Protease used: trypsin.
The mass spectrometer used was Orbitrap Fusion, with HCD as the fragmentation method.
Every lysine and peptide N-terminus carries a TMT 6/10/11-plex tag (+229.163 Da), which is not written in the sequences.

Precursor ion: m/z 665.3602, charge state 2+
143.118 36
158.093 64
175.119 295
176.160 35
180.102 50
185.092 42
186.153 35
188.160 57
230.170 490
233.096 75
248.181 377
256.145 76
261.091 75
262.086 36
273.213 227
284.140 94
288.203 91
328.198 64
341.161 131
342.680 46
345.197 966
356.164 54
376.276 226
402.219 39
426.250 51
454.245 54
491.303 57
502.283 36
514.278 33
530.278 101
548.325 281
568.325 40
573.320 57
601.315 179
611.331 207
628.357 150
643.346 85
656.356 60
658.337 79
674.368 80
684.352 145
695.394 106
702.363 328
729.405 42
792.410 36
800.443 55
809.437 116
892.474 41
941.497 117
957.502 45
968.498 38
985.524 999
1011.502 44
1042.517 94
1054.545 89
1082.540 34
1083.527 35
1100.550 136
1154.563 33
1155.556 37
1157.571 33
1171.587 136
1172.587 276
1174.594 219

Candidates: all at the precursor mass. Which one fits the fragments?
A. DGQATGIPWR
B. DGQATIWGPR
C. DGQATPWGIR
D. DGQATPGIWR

DGQATPWGIR, candidate C.

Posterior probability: 99%
Explained peaks: y_1 (175.119); y_2 (288.203); y_5 (628.357); y_6 (729.405); y_7 (800.443); y_9 (985.524); b_1 (345.197); b_2 (402.219); b_3 (530.278); b_4 (601.315); b_5 (702.363); b_8 (1042.517); y_1-NH3 (158.093); y_3-NH3 (328.198); y_4-NH3 (514.278); y_5-NH3 (611.331); y_9-NH3 (968.498); b_5-H2O (684.352); a_3 (502.283); a_4 (573.320); a_5 (674.368); prec-H2O++ (656.356); internal-PW-CO (256.145); internal-PW (284.140); internal-PWG (341.161); internal-PWGI (454.245); tag ion (230.170)